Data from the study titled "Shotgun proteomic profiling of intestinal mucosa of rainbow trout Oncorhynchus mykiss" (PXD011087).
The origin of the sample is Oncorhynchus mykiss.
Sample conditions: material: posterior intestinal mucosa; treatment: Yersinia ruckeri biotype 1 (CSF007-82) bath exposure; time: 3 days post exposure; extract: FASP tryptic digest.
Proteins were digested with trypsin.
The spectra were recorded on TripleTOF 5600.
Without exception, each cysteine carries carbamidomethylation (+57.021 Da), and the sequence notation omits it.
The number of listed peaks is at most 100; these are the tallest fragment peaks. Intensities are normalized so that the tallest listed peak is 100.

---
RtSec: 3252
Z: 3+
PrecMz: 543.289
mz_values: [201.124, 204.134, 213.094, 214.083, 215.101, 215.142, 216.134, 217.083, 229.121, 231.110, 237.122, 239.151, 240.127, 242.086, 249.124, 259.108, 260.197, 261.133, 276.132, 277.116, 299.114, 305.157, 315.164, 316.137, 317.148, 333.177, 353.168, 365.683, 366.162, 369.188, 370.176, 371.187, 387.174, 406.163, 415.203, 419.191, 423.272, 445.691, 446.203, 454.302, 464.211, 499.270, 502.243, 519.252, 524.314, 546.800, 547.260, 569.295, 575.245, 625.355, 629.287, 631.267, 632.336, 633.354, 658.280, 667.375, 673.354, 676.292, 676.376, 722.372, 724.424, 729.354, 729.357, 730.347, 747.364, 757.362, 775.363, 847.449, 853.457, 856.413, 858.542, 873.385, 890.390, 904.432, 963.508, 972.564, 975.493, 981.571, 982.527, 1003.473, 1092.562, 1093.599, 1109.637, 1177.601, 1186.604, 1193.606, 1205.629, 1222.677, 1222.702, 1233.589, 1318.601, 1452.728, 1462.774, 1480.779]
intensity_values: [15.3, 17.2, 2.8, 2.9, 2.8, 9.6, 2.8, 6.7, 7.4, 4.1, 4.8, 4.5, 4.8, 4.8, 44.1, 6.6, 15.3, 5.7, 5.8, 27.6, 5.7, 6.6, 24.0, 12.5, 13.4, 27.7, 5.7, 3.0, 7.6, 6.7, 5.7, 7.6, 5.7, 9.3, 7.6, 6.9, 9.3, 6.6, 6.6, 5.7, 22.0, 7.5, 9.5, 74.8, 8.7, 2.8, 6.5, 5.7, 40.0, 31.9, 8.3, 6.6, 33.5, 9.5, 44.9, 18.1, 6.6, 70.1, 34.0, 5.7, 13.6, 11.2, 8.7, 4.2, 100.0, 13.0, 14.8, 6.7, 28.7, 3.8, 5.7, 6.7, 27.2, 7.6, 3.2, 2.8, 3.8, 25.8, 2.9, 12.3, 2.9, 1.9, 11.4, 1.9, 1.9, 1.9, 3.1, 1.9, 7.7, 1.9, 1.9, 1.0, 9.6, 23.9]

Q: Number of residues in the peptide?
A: 13 amino acid residues.

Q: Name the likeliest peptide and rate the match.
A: FEEIQKEVTTYIK
Chance of being right: 99%

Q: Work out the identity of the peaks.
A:
b4 519.252
a2 249.124
y11^2 676.376
y5 625.355
y7 853.457
b2 277.116
y8 981.571
y12 1480.779
y11-18^2 667.375
y2 260.197
y6 724.424
y9 1109.637
y12-18 1462.774
b3 406.163
y4 524.314
b5-18 629.287
y10 1222.702
b7 904.432
b2-18 259.108
b10 1205.629
y9-17^2 546.800
a10 1177.601

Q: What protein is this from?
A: Elongation factor 1-alpha (A0A8C7W965), residues 167 to 179; it is shared, with other genes numbering 6.